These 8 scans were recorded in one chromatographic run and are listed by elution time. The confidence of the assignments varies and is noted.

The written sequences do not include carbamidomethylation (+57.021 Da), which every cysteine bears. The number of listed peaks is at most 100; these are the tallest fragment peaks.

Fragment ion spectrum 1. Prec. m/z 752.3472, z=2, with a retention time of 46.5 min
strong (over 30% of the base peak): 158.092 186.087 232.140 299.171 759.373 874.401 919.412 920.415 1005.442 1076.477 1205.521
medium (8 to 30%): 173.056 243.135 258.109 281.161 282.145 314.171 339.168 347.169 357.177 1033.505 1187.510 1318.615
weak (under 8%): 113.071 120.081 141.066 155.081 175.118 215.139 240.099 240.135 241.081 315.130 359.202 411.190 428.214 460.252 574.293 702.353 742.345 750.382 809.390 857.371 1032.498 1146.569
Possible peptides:
1. NAIEAMN(deam)GQNLDGR: secure, 99%
Monoisotopic mass: 1502.6784 Da | Share of listed intensity explained: 80% | Bond coverage: 12 of 13 | Measured neutral mass: 1502.680 Da | Order not shown by the fragments: N1-A2
Fragment annotation: 874.401 y_8 | 1205.521 y_11 | 186.087 b_2 | 759.373 y_7 | 1076.477 y_10 | 1005.442 y_9 | 232.140 y_2 | 299.171 b_3 | 158.092 a_2 | 243.135 internal IE | 314.171 internal AIE | 1187.510 y_11-18 | 1318.615 y_12 | 281.161 b_3-18 | 173.056 internal N(deam)G | 347.169 y_3 | 282.145 b_3-17 | 857.371 y_8-17 | 742.345 y_7-17 | 702.353 y_6 | 175.118 y_1 | 411.190 b_4-17 | 215.139 internal IE-28 | 574.293 y_5 | 460.252 y_4 | 428.214 b_4

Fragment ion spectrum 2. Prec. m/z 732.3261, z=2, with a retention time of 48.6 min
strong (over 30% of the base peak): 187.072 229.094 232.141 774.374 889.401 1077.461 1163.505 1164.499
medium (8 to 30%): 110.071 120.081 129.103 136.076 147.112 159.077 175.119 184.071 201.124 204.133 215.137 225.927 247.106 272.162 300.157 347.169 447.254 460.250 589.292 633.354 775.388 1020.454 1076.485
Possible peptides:
1. DAISGMN(deam)GQELDGR: secure, 99%
Monoisotopic mass: 1462.6358 Da | Share of listed intensity explained: 69% | Bond coverage: 11 of 13 | Measured neutral mass: 1462.638 Da | Order not shown by the fragments: D1-A2, G8-Q9
Fragment annotation: 1164.499 y_11 | 889.401 y_8 | 774.374 y_7 | 1077.461 y_10 | 232.141 y_2 | 187.072 b_2 | 300.157 b_3 | 175.119 y_1 | 347.169 y_3 | 272.162 a_3 | 589.292 y_5 | 201.124 internal IS | 1020.454 y_9 | 460.250 y_4 | 159.077 a_2

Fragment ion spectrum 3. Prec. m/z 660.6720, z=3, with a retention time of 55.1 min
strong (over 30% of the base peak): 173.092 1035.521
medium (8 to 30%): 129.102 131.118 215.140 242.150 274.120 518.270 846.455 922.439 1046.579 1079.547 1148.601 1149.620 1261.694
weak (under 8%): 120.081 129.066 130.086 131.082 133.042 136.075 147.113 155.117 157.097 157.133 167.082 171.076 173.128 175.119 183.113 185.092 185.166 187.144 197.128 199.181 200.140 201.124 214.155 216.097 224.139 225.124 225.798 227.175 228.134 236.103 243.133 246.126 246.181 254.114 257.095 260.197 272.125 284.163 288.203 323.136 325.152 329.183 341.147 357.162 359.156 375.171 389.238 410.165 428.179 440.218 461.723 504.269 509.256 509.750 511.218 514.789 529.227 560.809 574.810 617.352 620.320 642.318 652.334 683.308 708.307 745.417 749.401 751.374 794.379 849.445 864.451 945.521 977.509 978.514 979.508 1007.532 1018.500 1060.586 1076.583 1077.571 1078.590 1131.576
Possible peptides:
1. ITNAQHEQIILPSSSSTPG: probable, 90%
Monoisotopic mass: 1978.9960 Da | Share of listed intensity explained: 54% | Bond coverage: 8 of 18 | Measured neutral mass: 1978.994 Da | Peptide ends: one end was not made by the enzyme | Order not shown by the fragments: I1-T2, A4-E7, P12-T17, P18-G19
Fragment annotation: 173.092 y_2 | 1035.521 b_9 | 1148.601 b_10 | 922.439 b_8 | 1261.694 b_11 | 518.270 b_9^2+ | 215.140 b_2 | 242.150 internal QI | 574.810 b_10^2+ | 254.114 internal PSS-18 | 185.092 internal PS | 157.097 internal PS-28 | 461.723 b_8^2+ | 359.156 internal PSSS | 167.082 internal PS-18 | 794.379 b_7 | 197.128 b_2-18 | 187.144 a_2 | 1007.532 a_9 | 1131.576 b_10-17 | 272.125 internal PSS | 1018.500 b_9-17 | 199.181 internal II-28 | 509.750 b_9-17^2+ | 214.155 internal QI-28 | 329.183 b_3 | 509.256 b_9-18^2+ | 227.175 internal II | 216.097 internal TN

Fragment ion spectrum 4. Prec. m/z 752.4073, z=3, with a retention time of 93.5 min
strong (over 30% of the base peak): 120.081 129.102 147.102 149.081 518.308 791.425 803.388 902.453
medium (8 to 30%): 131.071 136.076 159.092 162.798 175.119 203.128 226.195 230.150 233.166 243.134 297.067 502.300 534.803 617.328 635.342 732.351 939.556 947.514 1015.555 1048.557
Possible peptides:
1. TKPESIVALEATLVADDDVIR: secure, 99%
Monoisotopic mass: 2254.2056 Da | Share of listed intensity explained: 39% | Bond coverage: 10 of 20 | Measured neutral mass: 2254.200 Da | Peptide ends: one end was not made by the enzyme | Order not shown by the fragments: T1-K2, P3-L9, A11-T12, D18-I20
Fragment annotation: 803.388 y_7 | 902.453 y_8 | 791.425 y_15-18^2+ | 175.119 y_1 | 617.328 y_5 | 939.556 b_9 | 732.351 y_6 | 1015.555 y_9 | 230.150 b_2 | 502.300 y_4 | 534.803 b_10^2+

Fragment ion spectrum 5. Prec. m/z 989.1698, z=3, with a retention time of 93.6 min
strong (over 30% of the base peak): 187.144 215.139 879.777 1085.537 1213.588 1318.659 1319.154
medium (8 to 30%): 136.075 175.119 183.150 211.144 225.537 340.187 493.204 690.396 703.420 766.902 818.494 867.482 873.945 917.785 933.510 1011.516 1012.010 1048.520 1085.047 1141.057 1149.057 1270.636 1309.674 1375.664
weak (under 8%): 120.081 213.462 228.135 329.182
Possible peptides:
1. TLNPLEQFFEVDRTPEDDKPVVYGR at M+1: probable, 85%
2. another sequence or form: outside chance, 15%
Monoisotopic mass: 2963.4665 Da | Share of listed intensity explained: 57% | Bond coverage: 12 of 24 | Measured neutral mass: 2964.488 Da (M+1 peak) | Order not shown by the fragments: T1-L2, P4-L5, F9-V11, D12-R13, T14-D17, P20-G24
Fragment annotation: 1318.659 b_11 | 187.144 a_2 | 215.139 b_2 | 1213.588 y_20^2+ | 1085.047 y_18^2+ | 818.494 y_7 | 1149.057 y_19^2+ | 1012.010 y_17^2+ isotope | 933.510 y_8 | 136.075 Imm-Y | 690.396 y_6 | 1375.664 y_12 | 211.144 internal PL | 1011.516 y_17^2+ | 340.187 internal PLE | 1309.674 y_22-18^2+ | 175.119 y_1 | 183.150 internal PL-28 | 120.081 Imm-F | 329.182 b_3 | 228.135 internal LN

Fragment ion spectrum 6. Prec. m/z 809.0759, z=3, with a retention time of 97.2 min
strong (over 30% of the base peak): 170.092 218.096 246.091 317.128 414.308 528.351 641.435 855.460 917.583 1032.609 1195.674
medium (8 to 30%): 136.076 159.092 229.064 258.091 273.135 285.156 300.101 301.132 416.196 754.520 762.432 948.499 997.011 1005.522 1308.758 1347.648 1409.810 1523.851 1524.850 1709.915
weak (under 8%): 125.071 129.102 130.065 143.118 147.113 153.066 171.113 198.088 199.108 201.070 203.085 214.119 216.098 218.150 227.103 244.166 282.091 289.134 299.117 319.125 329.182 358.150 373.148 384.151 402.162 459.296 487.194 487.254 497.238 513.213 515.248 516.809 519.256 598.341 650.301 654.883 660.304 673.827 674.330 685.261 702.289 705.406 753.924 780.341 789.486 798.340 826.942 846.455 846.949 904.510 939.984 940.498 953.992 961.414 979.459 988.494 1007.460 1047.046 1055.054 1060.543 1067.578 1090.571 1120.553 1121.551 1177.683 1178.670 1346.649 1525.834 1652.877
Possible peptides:
1. NMAVNWGENTLYDYLLNPK(me3)K: probable, 85%
2. another sequence or form: outside chance, 15%
Monoisotopic mass: 2424.2148 Da | Share of listed intensity explained: 80% | Bond coverage: 17 of 19 | Measured neutral mass: 2424.206 Da | Order not shown by the fragments: N1-M2, P18-K19
Fragment annotation: 246.091 b_2 | 317.128 b_3 | 1195.674 y_9 | 1032.609 y_8 | 218.096 a_2 | 855.460 y_14^2+ | 414.308 y_3 | 528.351 y_4 | 641.435 y_5 | 917.583 y_7 | 1308.758 y_10 | 754.520 y_6 | 1005.522 y_16^2+ | 948.499 y_15^2+ | 273.135 internal NW-28 | 300.101 b_3-17 | 229.064 b_2-17 | 1409.810 y_11 | 1709.915 y_14 | 136.076 Imm-Y | 301.132 internal NW | 285.156 internal AVN | 159.092 Imm-W | 1524.850 y_12 isotope | 762.432 y_12^2+ | 416.196 b_4 | 1523.851 y_12 | 997.011 y_16-17^2+ | 598.341 y_9^2+ | 143.118 internal AV-28 | 1055.054 y_17^2+ | 402.162 internal GENT | 826.942 y_13^2+ | 1090.571 y_18^2+ | 171.113 internal AV | 358.150 internal NWG | 846.949 y_14-17^2+ | 214.119 internal VN | 705.406 y_11^2+ | 487.194 internal NWGE | 654.883 y_10^2+ | 203.085 internal MA | 299.117 b_3-18 | 289.134 a_3 | 216.098 internal NT | 939.984 y_15-17^2+ | 1652.877 y_13 | 373.148 internal WGE | 846.455 y_14-18^2+ | 129.102 y_1-18 | 147.113 y_1 | 198.088 internal NT-18 | 513.213 b_5-17 | 516.809 y_8^2+ | 329.182 internal NTL | 459.296 y_7^2+

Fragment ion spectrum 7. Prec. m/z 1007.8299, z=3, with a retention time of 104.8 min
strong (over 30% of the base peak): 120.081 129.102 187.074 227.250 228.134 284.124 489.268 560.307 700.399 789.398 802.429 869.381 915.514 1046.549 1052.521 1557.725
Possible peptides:
1. LM(ox)EGDNTGPINIGNPGEFTMLELAENVK at M+2: uncertain, 50%
2. another sequence or form: uncertain, 50%
Measured neutral mass: 3020.468 Da (M+2 peak)
Fragment annotation: 129.102 y_1-18 | 802.429 y_7 | 789.398 y_14^2+ | 1046.549 y_9 | 284.124 internal PGE | 560.307 y_5 | 489.268 y_4 | 915.514 y_8 | 228.134 internal IN | 120.081 Imm-F

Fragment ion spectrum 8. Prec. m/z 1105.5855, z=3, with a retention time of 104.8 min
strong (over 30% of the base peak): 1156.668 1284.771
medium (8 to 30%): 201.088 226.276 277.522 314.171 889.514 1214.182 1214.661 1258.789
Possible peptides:
1. EALVEM(ox)QADESEGADILLVKPGLPYLDIIR at M+1: uncertain, 60%
2. another sequence or form: uncertain, 40%
Measured neutral mass: 3313.735 Da (M+1 peak)
Fragment annotation: 1156.668 y_10 | 1284.771 y_11 | 201.088 b_2 | 314.171 b_3 | 889.514 y_7

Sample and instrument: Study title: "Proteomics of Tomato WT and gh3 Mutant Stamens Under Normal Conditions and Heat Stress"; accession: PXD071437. The sample under study is from Solanum lycopersicum. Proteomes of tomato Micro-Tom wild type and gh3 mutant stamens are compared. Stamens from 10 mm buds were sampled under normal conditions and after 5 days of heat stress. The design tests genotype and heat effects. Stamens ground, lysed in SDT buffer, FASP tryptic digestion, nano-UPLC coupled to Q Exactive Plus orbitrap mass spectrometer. Recorded for this sample: strain: Micro-Tom; material: stamens from 10 mm floral buds. Digestion protease: trypsin.